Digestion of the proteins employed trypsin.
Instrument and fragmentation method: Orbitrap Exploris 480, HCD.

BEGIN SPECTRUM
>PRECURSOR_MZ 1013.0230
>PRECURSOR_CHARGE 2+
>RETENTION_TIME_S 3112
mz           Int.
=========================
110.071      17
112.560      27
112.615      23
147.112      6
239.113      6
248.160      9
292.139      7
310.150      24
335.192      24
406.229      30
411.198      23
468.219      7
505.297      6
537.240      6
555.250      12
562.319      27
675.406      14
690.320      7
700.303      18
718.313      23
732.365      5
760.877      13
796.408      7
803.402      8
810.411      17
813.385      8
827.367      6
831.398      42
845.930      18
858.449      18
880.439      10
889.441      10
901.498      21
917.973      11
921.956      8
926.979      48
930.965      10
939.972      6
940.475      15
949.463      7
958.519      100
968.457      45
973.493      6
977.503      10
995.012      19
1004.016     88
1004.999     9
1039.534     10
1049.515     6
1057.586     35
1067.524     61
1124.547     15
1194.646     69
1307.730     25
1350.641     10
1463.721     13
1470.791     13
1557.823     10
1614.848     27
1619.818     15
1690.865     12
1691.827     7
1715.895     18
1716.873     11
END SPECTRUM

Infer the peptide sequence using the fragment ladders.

From precursor m/z 1013.0230 and charge 2+, the neutral mass comes to 2024.031 Da.

y ions in order from the C-terminus, measured from water plus a proton (19.018):
y1 147.112: +128.094 = K
y2 248.160: +101.048 = T
y3 335.192: +87.032 = S
y4 406.229: +71.037 = A
y5 505.297: +99.068 = V
y6 562.319: +57.022 = G
y7 675.406: +113.087 = L/I
y9 901.498: +226.092 = a gap (could be E + P, in either order)
y10 958.519: +57.021 = G
y11 1057.586: +99.067 = V
y12 1194.646: +137.060 = H
y13 1307.730: +113.084 = L/I
y14 1470.791: +163.061 = Y
y15 1557.823: +87.032 = S
y16 1614.848: +57.025 = G
y17 1715.895: +101.047 = T
Delta (MH+ - last y): 309.14 = an unassigned stretch

b series read N-terminus first; origin at a proton (1.007):
b(n) 310.150: +309.143 = an unassigned stretch
b(n) 411.198: +101.048 = T
b(n) 468.219: +57.021 = G
b(n) 555.250: +87.031 = S
b(n) 718.313: +163.063 = Y
b(n) 831.398: +113.085 = L/I
b(n) 968.457: +137.059 = H
b(n) 1067.524: +99.067 = V
b(n) 1124.547: +57.023 = G
b(n) 1350.641: +226.094 = a gap (could be E + P, in either order)
b(n) 1463.721: +113.080 = L/I
b(n) 1619.818: +156.097 = a gap (could be R, or G + V, in either order)
b(n) 1690.865: +71.047 = A
Mass difference, last b ion to MH+ minus H2O: 316.16 = an unassigned stretch

From these steps alone: <309.143>TGSYLHVG<226.094>LGVASTK. L = Leu or Ile.

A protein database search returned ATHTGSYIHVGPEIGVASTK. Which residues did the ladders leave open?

Gap 309.143 -> ATH (309.144)
Gap 226.094 -> PE (226.095)
Its calculated mass is 2024.033 Da, and the precursor gives 2024.031.

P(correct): 99%
Fragment matches: 110.071 immonium H, 147.112 y1, 239.113 int(TH), 248.160 y2, 292.139 b3-H2O, 310.150 b3, 335.192 y3, 406.229 y4, 411.198 b4, 468.219 b5, 505.297 y5, 537.240 b6-H2O, 555.250 b6, 562.319 y6, 675.406 y7, 690.320 a7, 700.303 b7-H2O, 718.313 b7, 732.365 b14++, 760.877 b15++, 803.402 a8, 810.411 b16++, 813.385 b8-H2O, 831.398 b8, 845.930 b17++, 858.449 y17++, 880.439 b18-H2O++, 889.441 b18++, 901.498 y9, 917.973 y18-H2O++, 926.979 y18++, 930.965 b19-H2O++, 939.972 b19++, 958.519 y10, 968.457 b9, 977.503 y19++, 1004.016 precursor-H2O++, 1039.534 a10, 1049.515 b10-H2O, 1057.586 y11, 1067.524 b10, 1124.547 b11, 1194.646 y12, 1307.730 y13, 1350.641 b13, 1463.721 b14, 1470.791 y14, 1557.823 y15, 1614.848 y16, 1619.818 b16, 1690.865 b17, 1715.895 y17